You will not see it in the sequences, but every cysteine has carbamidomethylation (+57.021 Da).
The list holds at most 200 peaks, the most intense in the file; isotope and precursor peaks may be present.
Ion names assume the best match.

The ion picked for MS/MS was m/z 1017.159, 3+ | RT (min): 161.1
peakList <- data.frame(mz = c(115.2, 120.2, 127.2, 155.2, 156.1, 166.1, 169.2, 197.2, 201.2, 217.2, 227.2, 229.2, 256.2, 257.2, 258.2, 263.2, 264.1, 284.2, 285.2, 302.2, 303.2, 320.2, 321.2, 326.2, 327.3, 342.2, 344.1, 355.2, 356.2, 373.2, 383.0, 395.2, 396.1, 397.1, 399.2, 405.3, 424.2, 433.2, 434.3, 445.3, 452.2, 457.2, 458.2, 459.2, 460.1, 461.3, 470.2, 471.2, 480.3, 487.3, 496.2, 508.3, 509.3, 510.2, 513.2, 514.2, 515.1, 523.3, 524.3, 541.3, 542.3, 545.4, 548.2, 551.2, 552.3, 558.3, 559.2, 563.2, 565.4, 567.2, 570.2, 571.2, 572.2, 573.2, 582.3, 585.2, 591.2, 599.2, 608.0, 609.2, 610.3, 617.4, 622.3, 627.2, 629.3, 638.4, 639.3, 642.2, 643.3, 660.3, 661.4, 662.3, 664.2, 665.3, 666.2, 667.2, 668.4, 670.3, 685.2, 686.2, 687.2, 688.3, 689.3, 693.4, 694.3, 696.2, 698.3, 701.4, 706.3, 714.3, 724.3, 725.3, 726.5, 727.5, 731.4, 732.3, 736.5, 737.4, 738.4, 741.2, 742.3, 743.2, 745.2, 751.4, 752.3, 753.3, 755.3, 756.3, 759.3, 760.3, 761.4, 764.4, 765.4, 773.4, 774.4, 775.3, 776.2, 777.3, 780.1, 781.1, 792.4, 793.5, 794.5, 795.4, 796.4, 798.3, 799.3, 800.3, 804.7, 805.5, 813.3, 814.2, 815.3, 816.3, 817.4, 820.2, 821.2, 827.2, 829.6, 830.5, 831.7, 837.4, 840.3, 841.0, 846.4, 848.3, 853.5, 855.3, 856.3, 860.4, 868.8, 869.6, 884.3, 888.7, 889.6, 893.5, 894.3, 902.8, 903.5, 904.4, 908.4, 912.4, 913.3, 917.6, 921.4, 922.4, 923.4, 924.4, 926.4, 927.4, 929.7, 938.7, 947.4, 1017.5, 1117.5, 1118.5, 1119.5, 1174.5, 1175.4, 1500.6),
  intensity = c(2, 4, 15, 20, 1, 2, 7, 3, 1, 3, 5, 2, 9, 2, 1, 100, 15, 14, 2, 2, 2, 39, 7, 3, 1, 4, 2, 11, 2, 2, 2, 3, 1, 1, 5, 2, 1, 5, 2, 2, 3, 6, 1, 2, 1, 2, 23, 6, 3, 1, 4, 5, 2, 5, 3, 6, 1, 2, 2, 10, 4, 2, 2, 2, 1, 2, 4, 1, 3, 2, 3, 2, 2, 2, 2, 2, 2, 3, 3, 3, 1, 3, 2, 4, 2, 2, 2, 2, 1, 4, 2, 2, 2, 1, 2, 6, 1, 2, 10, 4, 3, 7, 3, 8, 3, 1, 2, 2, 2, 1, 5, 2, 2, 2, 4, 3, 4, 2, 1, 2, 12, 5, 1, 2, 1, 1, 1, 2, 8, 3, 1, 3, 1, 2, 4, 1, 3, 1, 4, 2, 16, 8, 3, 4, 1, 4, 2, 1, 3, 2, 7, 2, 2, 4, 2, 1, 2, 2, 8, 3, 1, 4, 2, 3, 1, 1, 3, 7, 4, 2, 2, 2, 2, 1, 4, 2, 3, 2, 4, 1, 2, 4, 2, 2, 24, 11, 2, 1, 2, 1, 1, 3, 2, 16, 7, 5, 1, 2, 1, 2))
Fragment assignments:
  166.1 y1
  263.2 y2
  320.2 y3
  433.2 y4
  548.2 y5
  395.2 b4
  508.3 b5
  565.4 b6
  693.4 b7
  792.4 b8
  921.4 b9
  759.3 y7-NH3
  120.2 immonium F
  434.3 y4 13C
  509.3 b5 13C
  694.3 b7 13C
  760.3 y7-NH3 13C
  793.5 b8 13C
  922.4 b9 13C
Proposed peptides:
* GLSHLGQVEPVPWADAFAGPEDDLDLGPF	firm, 99%
Mods: none
Calculated mass: 3048.4505 Da
Matched intensity: 30%
Backbone bonds with an ion: 11 of 28
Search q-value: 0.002
Observed mass: 3048.455 Da
Order not fixed by the main ion series: G1-H4, P10-L24

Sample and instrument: The digest was prepared with trypsin. Fragmentation was done with HCD. Fragments were measured at unit resolution, so match them within 0.5 m/z.